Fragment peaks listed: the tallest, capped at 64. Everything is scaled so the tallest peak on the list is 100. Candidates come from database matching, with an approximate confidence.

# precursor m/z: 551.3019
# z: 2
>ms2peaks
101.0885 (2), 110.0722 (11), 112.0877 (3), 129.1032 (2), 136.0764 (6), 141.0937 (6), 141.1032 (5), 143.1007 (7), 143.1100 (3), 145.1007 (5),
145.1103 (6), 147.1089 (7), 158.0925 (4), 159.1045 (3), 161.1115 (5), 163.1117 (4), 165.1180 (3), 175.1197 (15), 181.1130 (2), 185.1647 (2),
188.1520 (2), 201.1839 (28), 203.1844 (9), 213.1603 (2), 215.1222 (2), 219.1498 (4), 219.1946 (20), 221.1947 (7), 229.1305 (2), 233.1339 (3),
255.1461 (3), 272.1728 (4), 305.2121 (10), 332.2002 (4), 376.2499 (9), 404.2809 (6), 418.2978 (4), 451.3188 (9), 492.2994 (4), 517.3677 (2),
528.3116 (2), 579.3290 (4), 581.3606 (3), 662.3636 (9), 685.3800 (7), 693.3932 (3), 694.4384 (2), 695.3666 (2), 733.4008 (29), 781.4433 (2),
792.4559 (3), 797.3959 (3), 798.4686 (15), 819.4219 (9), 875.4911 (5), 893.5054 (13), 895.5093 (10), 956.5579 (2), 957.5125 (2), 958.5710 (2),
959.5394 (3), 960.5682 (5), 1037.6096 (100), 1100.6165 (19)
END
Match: (itraq8)-AM(ox)SFVAR (likely, 75%)
Measured neutral mass: 1100.589 Da
Assignments: 112.0877 = R-NH3 immonium, 158.0925 = y1-NH3, 175.1197 = y1, 229.1305 = y2-NH3, 305.2121 = whole tag, 376.2499 = b1, 492.2994 = y4, 579.3290 = y5, 662.3636 = y6-CH4SO, 792.4559 = b5-CH4SO

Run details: The sample was obtained from Homo sapiens. Sample details: material: wound scraping; clinical group: neuropathic diabetic foot ulcer. Protein cleavage by trypsin. Spectrometer: Q Exactive. Peaks come from MaxQuant's processed lists, in which most multiply charged fragments are given as 1+.